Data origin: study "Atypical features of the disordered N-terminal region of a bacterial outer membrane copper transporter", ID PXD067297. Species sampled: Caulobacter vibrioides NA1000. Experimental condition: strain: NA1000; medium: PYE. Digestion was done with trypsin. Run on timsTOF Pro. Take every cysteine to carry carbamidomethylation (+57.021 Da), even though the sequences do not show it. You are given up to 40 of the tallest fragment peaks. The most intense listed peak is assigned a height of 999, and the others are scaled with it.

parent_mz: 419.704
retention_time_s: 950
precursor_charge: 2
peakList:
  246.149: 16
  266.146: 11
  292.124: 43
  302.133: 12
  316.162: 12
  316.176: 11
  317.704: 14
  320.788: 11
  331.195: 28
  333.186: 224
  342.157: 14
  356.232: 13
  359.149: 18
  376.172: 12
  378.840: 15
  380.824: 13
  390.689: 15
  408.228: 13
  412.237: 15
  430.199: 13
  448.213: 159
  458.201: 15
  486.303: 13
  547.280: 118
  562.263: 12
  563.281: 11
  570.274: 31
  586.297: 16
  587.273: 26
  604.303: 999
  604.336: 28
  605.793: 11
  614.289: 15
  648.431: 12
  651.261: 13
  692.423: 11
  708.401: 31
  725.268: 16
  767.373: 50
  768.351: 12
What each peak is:
333.186 y(3)+ +SAR
448.213 y(4)+ +D
547.280 y(5)+ +V
604.303 y(6)+ +G
767.373 y(7)+ +Y
292.124 b(3)+ +AYG
316.162 y(3)-NH3+
430.199 y(4)-H2O+
586.297 y(6)-H2O+
587.273 y(6)-NH3+
302.133 internal VDS
Putative peptide: AYGVDSAR
Confidence: 99%
Modifications: none | Chemical formula: C35H55N11O13 | Intensity explained: 79% | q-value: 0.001 | Source protein: Leucine--tRNA ligase (leuS, B8GW27) | Protein positions: 640-647 | Organism: Caulobacter vibrioides | Specificity: one end was not made by the enzyme